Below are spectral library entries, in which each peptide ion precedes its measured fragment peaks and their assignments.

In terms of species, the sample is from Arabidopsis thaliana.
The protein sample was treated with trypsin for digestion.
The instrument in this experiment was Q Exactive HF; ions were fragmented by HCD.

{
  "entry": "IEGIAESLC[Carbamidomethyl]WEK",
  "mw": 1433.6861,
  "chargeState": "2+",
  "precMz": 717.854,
  "ions": [[101.071, 4], [102.056, 14, "imm E"], [110.071, 27], [120.081, 33], [127.585, 4], [129.103, 41, "y1-H2O"], [130.065, 5], [130.086, 20, "y1-NH3"], [136.076, 95], [141.066, 8], [141.408, 4], [143.118, 18], [147.113, 44, "y1"], [157.097, 7], [159.076, 4], [169.061, 7], [171.112, 5], [173.093, 4], [173.128, 10], [175.071, 5], [175.119, 20], [185.091, 5], [185.129, 5], [187.071, 9], [193.097, 100], [197.130, 5], [201.088, 4], [201.123, 49], [213.088, 4], [215.139, 56, "a2"], [217.082, 6], [221.092, 89], [225.098, 9], [229.118, 4], [233.128, 9], [240.135, 6], [242.149, 4, "internal GIA"], [243.134, 61, "b2"], [258.144, 15, "y2-H2O"], [261.123, 20], [261.158, 5], [263.102, 4], [272.161, 4, "a3"], [276.156, 28, "y2"], [277.156, 4], [289.112, 7], [289.152, 5], [294.180, 22], [300.155, 82, "b3"], [301.953, 51], [304.159, 4], [331.176, 5], [334.176, 47], [343.196, 4], [348.156, 6], [371.193, 6, "internal EGIA"], [377.181, 6], [385.245, 26, "a4"], [388.180, 7], [391.183, 8], [405.212, 6], [408.192, 23], [413.238, 5, "b4"], [421.208, 26], [462.238, 9, "y3"], [492.228, 31], [495.227, 6], [497.226, 5], [505.194, 5], [506.751, 9], [507.255, 26], [546.286, 5], [549.567, 4], [552.260, 4], [605.311, 16], [609.305, 4], [622.265, 17, "y4"], [623.312, 6], [685.365, 8], [685.881, 5], [709.342, 6, "precursor-NH3 2+"], [735.346, 6, "y5"], [738.345, 5], [752.381, 25], [811.338, 4], [822.382, 19, "y6"], [823.383, 22], [915.446, 8], [916.434, 15], [936.459, 21], [951.422, 21, "y7"], [1012.505, 52], [1013.505, 100], [1022.459, 64, "y8"], [1049.545, 18], [1099.527, 37], [1100.534, 81], [1151.551, 6], [1192.568, 48, "y10"], [1213.610, 9]]
}
Probability correct: 99%